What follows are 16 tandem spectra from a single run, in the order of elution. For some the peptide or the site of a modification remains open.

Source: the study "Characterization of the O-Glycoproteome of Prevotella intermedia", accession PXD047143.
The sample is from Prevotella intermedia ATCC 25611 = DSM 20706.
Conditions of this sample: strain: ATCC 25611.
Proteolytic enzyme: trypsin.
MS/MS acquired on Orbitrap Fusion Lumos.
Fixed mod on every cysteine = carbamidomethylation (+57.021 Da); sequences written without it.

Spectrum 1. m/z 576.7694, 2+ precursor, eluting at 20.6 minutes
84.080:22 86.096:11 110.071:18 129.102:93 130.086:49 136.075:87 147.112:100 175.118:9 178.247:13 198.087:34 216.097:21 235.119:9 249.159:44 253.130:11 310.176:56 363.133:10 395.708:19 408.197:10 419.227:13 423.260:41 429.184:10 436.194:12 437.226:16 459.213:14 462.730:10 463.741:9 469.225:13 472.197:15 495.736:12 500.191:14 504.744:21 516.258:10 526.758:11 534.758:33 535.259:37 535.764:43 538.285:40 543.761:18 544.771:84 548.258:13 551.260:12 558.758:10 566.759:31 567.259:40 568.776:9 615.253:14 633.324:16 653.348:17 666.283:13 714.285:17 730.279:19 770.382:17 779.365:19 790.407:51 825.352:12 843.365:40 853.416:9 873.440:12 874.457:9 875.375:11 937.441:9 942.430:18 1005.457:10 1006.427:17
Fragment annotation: no assignments
Best candidate: not identified

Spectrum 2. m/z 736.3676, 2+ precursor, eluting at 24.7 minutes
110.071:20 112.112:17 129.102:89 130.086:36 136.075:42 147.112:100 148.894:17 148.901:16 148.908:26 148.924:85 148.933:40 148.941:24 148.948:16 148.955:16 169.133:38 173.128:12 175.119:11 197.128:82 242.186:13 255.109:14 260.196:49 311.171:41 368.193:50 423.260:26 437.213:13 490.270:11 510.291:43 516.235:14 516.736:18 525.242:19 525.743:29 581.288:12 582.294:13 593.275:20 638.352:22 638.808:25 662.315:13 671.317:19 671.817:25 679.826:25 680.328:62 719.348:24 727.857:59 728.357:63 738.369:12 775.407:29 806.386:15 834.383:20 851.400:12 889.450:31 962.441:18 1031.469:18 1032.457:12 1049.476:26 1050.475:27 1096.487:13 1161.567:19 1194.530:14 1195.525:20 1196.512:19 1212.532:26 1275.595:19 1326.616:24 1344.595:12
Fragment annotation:
  147.112 y1
  260.196 y2
  423.260 y3
  510.291 y4
  638.352 y5
  775.407 y6
  889.450 y7
  1161.567 y10
  581.288 y10(2+)
  1275.595 y11
  197.128 b2
  311.171 b3
  368.193 b4
  834.383 b8
  962.441 b9
  1049.476 b10
  525.242 b10(2+)
  1212.532 b11
  129.102 y1-H2O
  130.086 y1-NH3
  242.186 y2-H2O
  437.213 b5-H2O
  1031.469 b10-H2O
  516.235 b10-H2O(2+)
  1194.530 b11-H2O
  112.112 a1
  169.133 a2
  806.386 a8
  727.857 parent-NH3(2+)
  110.071 imm. H
  136.075 imm. Y
  728.357 parent-NH3(2+) iso1
  1050.475 b10 iso1
Best candidate: (+26)-LGNGSQNHQSYLK
Assignment confidence: 0.75

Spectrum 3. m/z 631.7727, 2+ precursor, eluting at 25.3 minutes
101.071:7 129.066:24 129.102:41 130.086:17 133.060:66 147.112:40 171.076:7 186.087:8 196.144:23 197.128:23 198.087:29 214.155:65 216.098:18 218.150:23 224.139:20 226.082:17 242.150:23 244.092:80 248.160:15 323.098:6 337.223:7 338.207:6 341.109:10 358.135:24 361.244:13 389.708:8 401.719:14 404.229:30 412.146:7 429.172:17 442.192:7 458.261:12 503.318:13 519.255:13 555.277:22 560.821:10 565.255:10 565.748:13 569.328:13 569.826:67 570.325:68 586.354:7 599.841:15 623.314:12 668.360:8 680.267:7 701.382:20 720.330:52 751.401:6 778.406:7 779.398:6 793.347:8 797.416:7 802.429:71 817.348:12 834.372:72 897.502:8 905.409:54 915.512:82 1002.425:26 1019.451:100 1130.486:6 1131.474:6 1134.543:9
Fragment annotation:
  147.112 y1
  218.150 y2
  404.229 y3
  519.255 y4
  720.330 y6
  834.372 y7
  905.409 y8
  1019.451 y9
  244.092 b2
  358.135 b3
  429.172 b4
  129.102 y1-H2O
  130.086 y1-NH3
  817.348 y7-NH3
  1002.425 y9-NH3
  1130.486 y10-NH3
  565.255 y10-H2O(2+)
  565.748 y10-NH3(2+)
  226.082 b2-H2O
  341.109 b3-NH3
  412.146 b4-NH3
  216.098 a2
  186.087 int. NA
  101.071 imm. Q
Best candidate: N(deam)QNANSNDWAK
Assignment confidence: 0.70
Other possibilities: NQ(deam)NANSNDWAK 0.25
The fragments leave the site open.

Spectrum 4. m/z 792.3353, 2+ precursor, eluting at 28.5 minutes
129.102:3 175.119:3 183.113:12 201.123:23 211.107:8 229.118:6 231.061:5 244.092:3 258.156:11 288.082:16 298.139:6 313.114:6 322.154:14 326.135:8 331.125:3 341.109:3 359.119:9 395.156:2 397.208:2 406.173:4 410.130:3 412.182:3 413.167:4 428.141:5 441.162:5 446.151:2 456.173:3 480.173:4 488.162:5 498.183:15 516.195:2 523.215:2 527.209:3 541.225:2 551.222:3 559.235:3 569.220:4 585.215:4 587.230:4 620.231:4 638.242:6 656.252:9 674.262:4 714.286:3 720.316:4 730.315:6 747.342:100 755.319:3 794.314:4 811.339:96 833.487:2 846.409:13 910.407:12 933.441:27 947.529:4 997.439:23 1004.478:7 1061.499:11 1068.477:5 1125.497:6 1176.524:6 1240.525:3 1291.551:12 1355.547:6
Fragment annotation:
  175.119 y1
  322.154 y2
  551.222 y4
  714.286 y5
  811.339 y6
  910.407 y7
  997.439 y8
  1068.477 y9
  1125.497 y10
  1240.525 y11
  1355.547 y12
  229.118 b2
  516.195 b5
  587.230 b6
  674.262 b7
  258.156 y2-CH4SO
  747.342 y6-CH4SO
  794.314 y6-NH3
  846.409 y7-CH4SO
  933.441 y8-CH4SO
  1004.478 y9-CH4SO
  1061.499 y10-CH4SO
  1176.524 y11-CH4SO
  1291.551 y12-CH4SO
  211.107 b2-H2O
  326.135 b3-H2O
  441.162 b4-H2O
  498.183 b5-H2O
  569.220 b6-H2O
  656.252 b7-H2O
  755.319 b8-H2O
  201.123 a2
  559.235 a6
  231.061 int. DN(deam)
  244.092 int. N(deam)GA
  288.082 int. DN(deam)G
  331.125 int. N(deam)GAS
  359.119 int. DN(deam)GA
Best candidate: EVDN(deam)GASVPYNDM(ox)R
Assignment confidence: 0.99
Chemical formula: C64H98N18O27S
Calculated mass: 1582.6570 Da
Bond coverage: 11 of 13

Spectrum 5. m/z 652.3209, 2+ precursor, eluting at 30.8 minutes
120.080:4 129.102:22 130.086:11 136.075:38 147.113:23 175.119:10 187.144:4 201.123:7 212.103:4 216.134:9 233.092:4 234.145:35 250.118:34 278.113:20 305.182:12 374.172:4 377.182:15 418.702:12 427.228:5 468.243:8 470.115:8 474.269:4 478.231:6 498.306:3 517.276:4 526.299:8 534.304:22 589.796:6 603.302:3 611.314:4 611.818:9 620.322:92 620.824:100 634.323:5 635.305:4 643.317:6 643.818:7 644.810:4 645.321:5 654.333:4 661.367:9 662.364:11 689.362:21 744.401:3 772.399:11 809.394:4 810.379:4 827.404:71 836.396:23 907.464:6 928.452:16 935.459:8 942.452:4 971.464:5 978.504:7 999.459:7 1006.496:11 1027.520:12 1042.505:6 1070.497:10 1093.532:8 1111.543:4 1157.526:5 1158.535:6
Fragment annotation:
  147.113 y1
  234.145 y2
  305.182 y3
  468.243 y4
  427.228 b3
  526.299 b4
  689.362 b5
  836.396 b6
  418.702 b6(2+)
  999.459 b7
  1070.497 b8
  1157.526 b9
  129.102 y1-H2O
  130.086 y1-NH3
  216.134 y2-H2O
  942.452 y8-CH4SO
  772.399 b6-CH4SO
  935.459 b7-CH4SO
  1006.496 b8-CH4SO
  1093.532 b9-CH4SO
  498.306 a4
  661.367 a5
  971.464 a7
  1042.505 a8
  620.322 parent-CH4SO(2+)
  643.317 parent-H2O(2+)
  136.075 imm. Y
  620.824 parent-CH4SO(2+) iso1
  643.818 parent-H2O(2+) iso1
  1158.535 b9 iso1
Best candidate: (ac)-RVEVYM(ox)YASK
Assignment confidence: 0.55

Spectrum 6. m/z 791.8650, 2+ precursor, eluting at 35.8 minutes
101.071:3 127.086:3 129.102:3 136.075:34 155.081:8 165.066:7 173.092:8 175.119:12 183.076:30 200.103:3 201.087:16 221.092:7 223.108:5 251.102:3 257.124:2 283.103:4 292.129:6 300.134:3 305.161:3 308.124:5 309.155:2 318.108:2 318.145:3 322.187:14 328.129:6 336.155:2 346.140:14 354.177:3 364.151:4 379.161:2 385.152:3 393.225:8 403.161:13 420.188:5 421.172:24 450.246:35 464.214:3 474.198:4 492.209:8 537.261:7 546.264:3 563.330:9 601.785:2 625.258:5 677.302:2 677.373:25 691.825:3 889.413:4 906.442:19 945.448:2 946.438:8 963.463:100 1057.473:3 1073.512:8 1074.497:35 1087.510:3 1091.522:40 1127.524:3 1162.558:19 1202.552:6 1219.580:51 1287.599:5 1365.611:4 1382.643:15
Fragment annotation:
  175.119 y1
  322.187 y2
  393.225 y3
  450.246 y4
  563.330 y5
  677.373 y6
  906.442 y8
  963.463 y9
  1091.522 y10
  546.264 y10(2+)
  1162.558 y11
  1219.580 y12
  1382.643 y13
  691.825 y13(2+)
  201.087 b2
  364.151 b3
  421.172 b4
  492.209 b5
  305.161 y2-NH3
  889.413 y8-NH3
  945.448 y9-H2O
  946.438 y9-NH3
  1073.512 y10-H2O
  1074.497 y10-NH3
  537.261 y10-H2O(2+)
  1202.552 y12-NH3
  601.785 y12-NH3(2+)
  1365.611 y13-NH3
  183.076 b2-H2O
  346.140 b3-H2O
  403.161 b4-H2O
  474.198 b5-H2O
  173.092 a2
  336.155 a3
  464.214 a5
  200.103 int. AQ
  221.092 int. YG
  223.108 int. SY-CO
  251.102 int. SY
  257.124 int. GAQ
  292.129 int. YGA
  308.124 int. SYG
  379.161 int. SYGA
  420.188 int. YGAQ
  101.071 imm. Q
  136.075 imm. Y
Best candidate: (ac)-ASYGAQGNDNIGAFR
Assignment confidence: 0.70

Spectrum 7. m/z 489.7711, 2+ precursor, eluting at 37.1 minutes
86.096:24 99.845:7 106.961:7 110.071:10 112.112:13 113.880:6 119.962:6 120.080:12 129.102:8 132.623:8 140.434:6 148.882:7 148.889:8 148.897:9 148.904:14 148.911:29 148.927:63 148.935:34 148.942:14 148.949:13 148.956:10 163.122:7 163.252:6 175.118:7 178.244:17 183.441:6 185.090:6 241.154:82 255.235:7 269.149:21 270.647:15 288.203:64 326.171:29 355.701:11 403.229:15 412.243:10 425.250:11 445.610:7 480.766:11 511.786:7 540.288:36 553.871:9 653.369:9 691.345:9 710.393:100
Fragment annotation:
  175.118 y1
  288.203 y2
  403.229 y3
  540.288 y4
  270.647 y4(2+)
  653.369 y5
  710.393 y6
  355.701 y6(2+)
  412.243 y7(2+)
  269.149 b2
  326.171 b3
  691.345 b6
  241.154 a2
  480.766 parent-H2O(2+)
  86.096 imm. L/I
  110.071 imm. H
Best candidate: (+26)-ELGLHDLR
Assignment confidence: 0.85
Calculated mass: 977.5294 Da
Bond coverage: 7 of 7

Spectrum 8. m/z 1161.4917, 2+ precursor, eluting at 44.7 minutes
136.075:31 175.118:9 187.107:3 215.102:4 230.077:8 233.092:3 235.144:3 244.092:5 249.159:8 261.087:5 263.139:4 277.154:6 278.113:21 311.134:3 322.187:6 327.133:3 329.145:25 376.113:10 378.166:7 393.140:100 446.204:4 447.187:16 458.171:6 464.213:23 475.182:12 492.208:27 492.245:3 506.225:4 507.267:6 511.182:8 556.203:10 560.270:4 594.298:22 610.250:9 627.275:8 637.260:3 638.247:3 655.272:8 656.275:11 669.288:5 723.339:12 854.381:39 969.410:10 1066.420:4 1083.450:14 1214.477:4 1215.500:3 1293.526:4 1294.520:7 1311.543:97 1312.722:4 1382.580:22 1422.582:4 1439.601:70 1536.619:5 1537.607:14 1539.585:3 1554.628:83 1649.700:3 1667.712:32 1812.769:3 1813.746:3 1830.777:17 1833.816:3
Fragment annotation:
  175.118 y1
  322.187 y2
  507.267 y4
  594.298 y5
  723.339 y6
  854.381 y7
  969.410 y8
  1083.450 y9
  1311.543 y11
  656.275 y11(2+)
  1382.580 y12
  1439.601 y13
  1554.628 y14
  1667.712 y15
  1830.777 y16
  278.113 b2
  393.140 b3
  492.208 b4
  655.272 b5
  1066.420 y9-NH3
  1293.526 y11-H2O
  1294.520 y11-NH3
  1422.582 y13-NH3
  1536.619 y14-H2O
  1537.607 y14-NH3
  1649.700 y15-H2O
  1812.769 y16-H2O
  1813.746 y16-NH3
  261.087 b2-NH3
  376.113 b3-NH3
  475.182 b4-NH3
  637.260 b5-H2O
  638.247 b5-NH3
  464.213 a4
  627.275 a5
  187.107 int. DV-CO
  215.102 int. DV
  230.077 int. ND
  235.144 int. VY-CO
  244.092 int. N(deam)GA
  249.159 int. YI-CO
  263.139 int. VY
  277.154 int. YI
  329.145 int. NDV
  378.166 int. DVY
  458.171 int. PMND
  136.075 imm. Y
Best candidate: YNDVYIN(deam)GAPMNDMESGQFR
Assignment confidence: 0.99
Chemical formula: C99H144N26O35S2
Calculated mass: 2320.9729 Da
Bond coverage: 16 of 19

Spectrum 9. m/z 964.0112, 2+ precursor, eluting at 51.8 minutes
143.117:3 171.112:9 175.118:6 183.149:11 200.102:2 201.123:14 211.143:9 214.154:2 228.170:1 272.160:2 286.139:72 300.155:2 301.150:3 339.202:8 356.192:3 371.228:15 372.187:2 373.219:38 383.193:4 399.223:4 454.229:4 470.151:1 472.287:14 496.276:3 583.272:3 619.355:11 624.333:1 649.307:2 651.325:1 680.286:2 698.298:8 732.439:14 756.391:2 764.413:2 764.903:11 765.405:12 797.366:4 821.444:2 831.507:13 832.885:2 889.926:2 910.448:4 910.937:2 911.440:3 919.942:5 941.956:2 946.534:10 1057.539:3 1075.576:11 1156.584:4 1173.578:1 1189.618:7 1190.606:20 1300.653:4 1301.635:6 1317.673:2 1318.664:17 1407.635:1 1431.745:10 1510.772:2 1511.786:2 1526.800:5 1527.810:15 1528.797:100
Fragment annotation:
  175.118 y1
  373.219 y3
  472.287 y4
  619.355 y5
  732.439 y6
  831.507 y7
  946.534 y8
  1075.576 y9
  1190.606 y10
  1318.664 y11
  1431.745 y12
  1528.797 y13
  764.903 y13(2+)
  821.444 y14(2+)
  171.112 b2
  286.139 b3
  399.223 b4
  496.276 b5
  356.192 y3-NH3
  1173.578 y10-NH3
  1300.653 y11-H2O
  1301.635 y11-NH3
  651.325 y11-NH3(2+)
  756.391 y13-NH3(2+)
  143.117 a2
  371.228 a4
  183.149 int. IP-CO
  211.143 int. IP
  300.155 int. ADI
  339.202 int. PLQ
  454.229 int. PLQN(deam)
  583.272 int. PLQN(deam)E
  698.298 int. PLQN(deam)ED
  765.405 y13(2+) iso1
Best candidate: VADIPLQN(deam)EDVLFVPTR
Assignment confidence: 0.98
Chemical formula: C87H139N21O28
Calculated mass: 1926.0098 Da
Bond coverage: 14 of 16

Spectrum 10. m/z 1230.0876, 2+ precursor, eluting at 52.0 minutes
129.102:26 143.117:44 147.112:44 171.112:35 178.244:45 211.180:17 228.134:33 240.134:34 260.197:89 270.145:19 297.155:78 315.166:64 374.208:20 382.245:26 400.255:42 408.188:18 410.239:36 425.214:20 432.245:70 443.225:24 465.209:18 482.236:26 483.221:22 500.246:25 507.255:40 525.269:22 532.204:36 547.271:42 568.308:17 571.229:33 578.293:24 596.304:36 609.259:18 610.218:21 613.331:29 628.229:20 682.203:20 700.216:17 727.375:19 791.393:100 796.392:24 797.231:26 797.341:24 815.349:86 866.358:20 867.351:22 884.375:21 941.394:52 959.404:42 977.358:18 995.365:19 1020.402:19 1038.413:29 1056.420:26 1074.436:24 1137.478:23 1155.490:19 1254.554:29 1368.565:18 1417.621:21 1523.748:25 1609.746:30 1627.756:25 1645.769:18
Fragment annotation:
  147.112 y1
  260.197 y2
  432.245 y4
  571.229 y5
  815.349 y7
  959.404 y9
  1074.436 y10
  1645.769 y15
  171.112 b2
  228.134 b3
  315.166 b4
  613.331 b7
  727.375 b9
  129.102 y1-H2O
  797.341 y7-H2O
  884.375 y8-H2O
  941.394 y9-H2O
  1056.420 y10-H2O
  1155.490 y11-H2O
  1254.554 y12-H2O
  1417.621 y13-H2O
  1627.756 y15-H2O
  297.155 b4-H2O
  410.239 b5-H2O
  525.269 b6-NH3
  596.304 b7-NH3
  796.392 b10-H2O
  143.117 a2
  374.208 int. PLY
Best candidate: GIGSINAGGSPLYVVDGSPFDGDIK + an aluminium ion in place of three protons (+23.958 Da) (site open)
Assignment confidence: 0.90

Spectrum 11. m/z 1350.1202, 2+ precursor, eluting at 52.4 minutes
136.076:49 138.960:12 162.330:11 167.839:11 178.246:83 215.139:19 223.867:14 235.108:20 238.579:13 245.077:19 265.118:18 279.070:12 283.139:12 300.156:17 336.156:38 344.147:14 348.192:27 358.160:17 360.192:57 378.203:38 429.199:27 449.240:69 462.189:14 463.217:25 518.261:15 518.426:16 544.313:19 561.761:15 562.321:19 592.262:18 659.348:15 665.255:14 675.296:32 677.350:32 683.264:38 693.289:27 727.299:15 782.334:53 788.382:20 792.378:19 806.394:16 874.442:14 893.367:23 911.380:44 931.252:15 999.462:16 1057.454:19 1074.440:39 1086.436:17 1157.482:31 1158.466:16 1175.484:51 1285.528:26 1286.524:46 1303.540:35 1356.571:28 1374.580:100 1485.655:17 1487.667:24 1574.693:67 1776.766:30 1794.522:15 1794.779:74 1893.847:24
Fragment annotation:
  683.264 y6
  782.334 y7
  911.380 y8
  1074.440 y9
  1175.484 y10
  1303.540 y11
  1374.580 y12
  1487.667 y13
  1574.693 y14
  1794.779 y16
  1893.847 y17
  215.139 b2
  378.203 b3
  449.240 b4
  562.321 b5
  677.350 b6
  806.394 b7
  665.255 y6-H2O
  893.367 y8-H2O
  1157.482 y10-H2O
  1158.466 y10-NH3
  1285.528 y11-H2O
  1286.524 y11-NH3
  1356.571 y12-H2O
  1776.766 y16-H2O
  360.192 b3-H2O
  544.313 b5-H2O
  788.382 b7-H2O
  235.108 int. YA
  245.077 int. DE
  265.118 int. TY
  300.156 int. ALD
  336.156 int. TYA
  344.147 int. DEV
  348.192 int. YAL
  358.160 int. LDE
  429.199 int. ALDE
  463.217 int. YALD
  136.076 imm. Y
Best candidate: LTYALDEVGYSIAQTYEVN(-nh3)HTEEA
Assignment confidence: 0.70

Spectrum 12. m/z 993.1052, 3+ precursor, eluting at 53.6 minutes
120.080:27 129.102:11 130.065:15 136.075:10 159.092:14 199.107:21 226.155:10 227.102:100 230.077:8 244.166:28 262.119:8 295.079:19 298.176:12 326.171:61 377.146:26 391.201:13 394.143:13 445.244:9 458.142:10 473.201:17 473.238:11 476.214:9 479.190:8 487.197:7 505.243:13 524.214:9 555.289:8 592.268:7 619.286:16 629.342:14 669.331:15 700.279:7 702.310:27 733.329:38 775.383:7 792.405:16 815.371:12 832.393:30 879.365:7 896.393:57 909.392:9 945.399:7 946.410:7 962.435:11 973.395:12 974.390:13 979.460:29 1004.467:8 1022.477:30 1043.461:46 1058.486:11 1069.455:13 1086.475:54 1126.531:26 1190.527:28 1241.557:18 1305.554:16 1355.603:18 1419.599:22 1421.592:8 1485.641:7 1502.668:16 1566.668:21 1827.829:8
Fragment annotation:
  244.166 y2
  391.201 y3
  505.243 y4
  619.286 y5
  733.329 y6
  896.393 y7
  1043.461 y8
  1190.527 y9
  1305.554 y10
  1419.599 y11
  1566.668 y12
  946.410 y15(2+)
  295.079 b2
  458.142 b3
  700.279 b5
  973.395 b7
  487.197 b7(2+)
  1086.475 b8
  592.268 b9(2+)
  129.102 y1-H2O
  226.155 y2-H2O
  555.289 y5-CH4SO
  669.331 y6-CH4SO
  832.393 y7-CH4SO
  879.365 y7-NH3
  979.460 y8-CH4SO
  1126.531 y9-CH4SO
  1241.557 y10-CH4SO
  1355.603 y11-CH4SO
  1502.668 y12-CH4SO
  1827.829 y15-CH4SO
  1069.455 b8-NH3
  945.399 a7
  1058.486 a8
  199.107 int. PE-CO
  227.102 int. PE
  230.077 int. ND
  262.119 int. FN
  326.171 int. PEV
  377.146 int. FND
  473.238 int. PEVF
  476.214 int. VFND
  524.214 int. FNDF
  702.310 int. PEVFND
  120.080 imm. F
  136.075 imm. Y
  159.092 imm. W
  974.390 b7 iso1
Best candidate: M(diox)MYKNSWLPEVFNDFFYNNNM(ox)PK
Assignment confidence: 0.60
Other possibilities: MM(diox)YKNSWLPEVFNDFFYNNNM(ox)PK 0.30
The fragments leave the site open.

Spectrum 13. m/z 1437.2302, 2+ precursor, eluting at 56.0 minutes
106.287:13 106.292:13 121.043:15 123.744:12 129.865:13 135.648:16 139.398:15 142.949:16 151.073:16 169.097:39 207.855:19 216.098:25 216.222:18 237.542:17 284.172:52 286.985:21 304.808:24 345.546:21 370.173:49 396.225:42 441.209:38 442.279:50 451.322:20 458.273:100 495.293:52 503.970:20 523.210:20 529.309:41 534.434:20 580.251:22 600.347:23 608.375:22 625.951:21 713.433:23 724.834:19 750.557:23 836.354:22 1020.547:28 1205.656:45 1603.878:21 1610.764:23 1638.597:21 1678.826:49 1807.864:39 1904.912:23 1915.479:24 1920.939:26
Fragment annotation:
  458.273 y4
  529.309 y5
  600.347 y6
  713.433 y7
  1205.656 y11
  1678.826 y15
  1807.864 y16
  1920.939 y17
  216.098 b2
  370.173 b4-H2O
  441.209 b5-H2O
  396.225 int. PAIN
  495.293 int. PAINV
  608.375 int. PAINVL
Best candidate: TNATAPAINVLENETEYTVELAAP(ox)GLR
Assignment confidence: 0.35

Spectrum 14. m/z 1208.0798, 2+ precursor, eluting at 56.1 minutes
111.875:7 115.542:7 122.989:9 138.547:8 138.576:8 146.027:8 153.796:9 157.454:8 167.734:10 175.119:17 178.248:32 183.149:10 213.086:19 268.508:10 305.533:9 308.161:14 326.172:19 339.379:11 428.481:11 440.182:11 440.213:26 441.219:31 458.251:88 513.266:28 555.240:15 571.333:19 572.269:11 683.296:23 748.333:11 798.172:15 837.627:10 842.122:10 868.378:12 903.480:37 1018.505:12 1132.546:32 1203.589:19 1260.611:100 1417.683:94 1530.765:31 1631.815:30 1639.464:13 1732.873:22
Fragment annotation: no assignments
Best candidate: unassigned

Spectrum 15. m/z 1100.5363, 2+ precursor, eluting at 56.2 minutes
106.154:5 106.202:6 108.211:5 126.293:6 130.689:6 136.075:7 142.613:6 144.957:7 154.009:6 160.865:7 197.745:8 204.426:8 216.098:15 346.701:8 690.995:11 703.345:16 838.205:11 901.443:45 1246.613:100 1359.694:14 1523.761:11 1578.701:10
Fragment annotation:
  703.345 y7
  901.443 y9
  1246.613 y12
  1359.694 y13
  216.098 b2
  136.075 imm. Y
Best candidate: TNYEGLYIPFTPTSIMD(-h2o)GAK
Assignment confidence: 0.25
Other possibilities: TNYEGLYIPFTPTS(-h2o)IMDGAK 0.10
The fragments leave the site open.

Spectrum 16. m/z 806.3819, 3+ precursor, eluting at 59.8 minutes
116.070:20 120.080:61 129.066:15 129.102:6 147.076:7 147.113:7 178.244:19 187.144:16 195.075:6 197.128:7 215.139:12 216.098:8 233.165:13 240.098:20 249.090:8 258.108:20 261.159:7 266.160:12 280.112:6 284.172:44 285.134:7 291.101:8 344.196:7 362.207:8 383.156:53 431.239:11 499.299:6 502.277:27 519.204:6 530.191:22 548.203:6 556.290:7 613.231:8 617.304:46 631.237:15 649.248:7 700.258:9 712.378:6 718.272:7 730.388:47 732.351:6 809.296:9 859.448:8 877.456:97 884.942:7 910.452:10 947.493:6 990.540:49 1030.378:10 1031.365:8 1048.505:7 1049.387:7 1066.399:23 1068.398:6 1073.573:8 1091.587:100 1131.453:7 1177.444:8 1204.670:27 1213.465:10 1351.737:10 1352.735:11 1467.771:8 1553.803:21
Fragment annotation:
  147.113 y1
  284.172 y2
  431.239 y3
  502.277 y4
  617.304 y5
  730.388 y6
  877.456 y7
  990.540 y8
  1091.587 y9
  1204.670 y10
  1351.737 y11
  1553.803 y13
  884.942 y15(2+)
  258.108 b2
  548.203 b4
  649.248 b5
  1066.399 b9
  1213.465 b10
  129.102 y1-H2O
  266.160 y2-H2O
  712.378 y6-H2O
  859.448 y7-H2O
  1073.573 y9-H2O
  240.098 b2-H2O
  383.156 b3-H2O
  530.191 b4-H2O
  631.237 b5-H2O
  718.272 b6-H2O
  187.144 int. IT-CO
  197.128 int. IT-H2O
  215.139 int. IT
  216.098 int. SQ
  233.165 int. FI-CO
  249.090 int. M(ox)T
  261.159 int. FI
  285.134 int. FH
  291.101 int. E(me)M(ox)
  344.196 int. FIT-H2O
  362.207 int. FIT
  120.080 imm. F
  1352.735 y11 iso1
Best candidate: EQE(me)M(ox)TSQSDFITLFIDAFHK
Assignment confidence: 0.90
Chemical formula: C108H161N25O36S
Calculated mass: 2416.1257 Da
Bond coverage: 15 of 19